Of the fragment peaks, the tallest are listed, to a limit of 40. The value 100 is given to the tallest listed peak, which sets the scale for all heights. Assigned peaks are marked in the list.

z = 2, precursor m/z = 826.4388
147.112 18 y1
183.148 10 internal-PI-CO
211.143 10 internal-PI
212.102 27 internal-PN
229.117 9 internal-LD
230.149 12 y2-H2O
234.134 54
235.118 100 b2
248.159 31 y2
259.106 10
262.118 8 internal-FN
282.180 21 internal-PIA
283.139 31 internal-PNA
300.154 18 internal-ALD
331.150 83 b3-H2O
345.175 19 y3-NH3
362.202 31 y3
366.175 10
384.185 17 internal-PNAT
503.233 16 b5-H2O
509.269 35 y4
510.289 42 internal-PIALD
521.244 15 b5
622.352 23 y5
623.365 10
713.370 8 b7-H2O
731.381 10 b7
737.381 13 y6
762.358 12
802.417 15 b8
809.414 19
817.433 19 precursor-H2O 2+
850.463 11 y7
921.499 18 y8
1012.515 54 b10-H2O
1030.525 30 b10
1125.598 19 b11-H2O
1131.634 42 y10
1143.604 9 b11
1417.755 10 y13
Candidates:
- HPNATPIALDIFNTK: 0.99
Theoretical neutral mass: 1650.8730 Da
Share of listed intensity explained: 88%
Backbone bonds with an ion: 10 of 14
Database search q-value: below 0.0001
Protein match: Saccharopine dehydrogenase (NADP(+), L-lysine-forming) (Fjoh_1364, A5FK66)
Protein positions: 48-62
Observed mass: 1650.863 Da

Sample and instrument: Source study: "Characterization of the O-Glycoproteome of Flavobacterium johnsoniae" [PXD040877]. Organism(s): Flavobacterium johnsoniae UW101. Sample conditions: strain: UW101; material: soluble fraction; extract: SDS-PAGE gel bands, trypsin digest. Proteolysis: trypsin. Note that the instrument was Orbitrap Fusion Lumos.